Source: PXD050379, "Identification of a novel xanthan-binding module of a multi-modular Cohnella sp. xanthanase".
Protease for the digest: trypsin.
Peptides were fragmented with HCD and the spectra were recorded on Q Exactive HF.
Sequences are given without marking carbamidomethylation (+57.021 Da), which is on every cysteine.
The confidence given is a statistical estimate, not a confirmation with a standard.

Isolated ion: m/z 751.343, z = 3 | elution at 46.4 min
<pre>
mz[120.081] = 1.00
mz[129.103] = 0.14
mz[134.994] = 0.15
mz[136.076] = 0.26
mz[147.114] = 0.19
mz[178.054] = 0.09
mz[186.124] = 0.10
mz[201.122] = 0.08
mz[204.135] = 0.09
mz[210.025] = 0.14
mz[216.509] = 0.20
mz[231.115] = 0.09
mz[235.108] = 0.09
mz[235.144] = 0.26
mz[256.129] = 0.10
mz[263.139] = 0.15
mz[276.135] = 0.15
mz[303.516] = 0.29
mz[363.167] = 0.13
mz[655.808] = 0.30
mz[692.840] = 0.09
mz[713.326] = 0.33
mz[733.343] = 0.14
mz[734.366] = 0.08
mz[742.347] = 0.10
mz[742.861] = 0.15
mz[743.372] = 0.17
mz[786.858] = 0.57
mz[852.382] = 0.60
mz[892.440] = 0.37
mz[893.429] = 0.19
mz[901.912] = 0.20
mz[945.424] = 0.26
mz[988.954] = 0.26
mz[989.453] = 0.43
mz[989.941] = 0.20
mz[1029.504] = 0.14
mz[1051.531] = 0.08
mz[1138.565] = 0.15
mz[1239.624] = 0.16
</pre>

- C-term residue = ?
  Lysine, i.e. K.

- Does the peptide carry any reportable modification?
  No modifications to list.

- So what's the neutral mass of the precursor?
  The m/z less the proton mass (1.00728), all multiplied by 3, is 2251.007 Da.

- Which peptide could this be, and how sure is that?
  AGFSSVMFDGSHHPYEENIK
Conf.: confident, 99%
Lower-ranked matches: -

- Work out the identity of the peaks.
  {"147.11": "y1", "892.44": "y7", "1029.50": "y8", "655.81": "y11²⁺", "713.33": "y12²⁺", "786.86": "y13²⁺", "852.38": "y14²⁺", "901.91": "y15²⁺", "945.42": "y16²⁺", "988.95": "y17²⁺", "276.14": "b3", "363.17": "b4", "129.10": "y1-H2O", "231.12": "internal VM", "235.11": "internal FS", "120.08": "imm(F)", "136.08": "imm(Y)", "989.45": "y17²⁺ iso1"}

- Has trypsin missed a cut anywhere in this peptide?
  None present.

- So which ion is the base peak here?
  The signal at m/z 120.081 corresponds to imm(F), namely the immonium ion of phenylalanine.

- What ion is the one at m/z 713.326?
  m/z 713.326 is due to y12²⁺, that is, the last 12 residues (DGSHHPYEENIK), charge 2+.

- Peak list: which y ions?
  y1, y7, y8, y11, y12, y13, y14, y15, y16 and y17.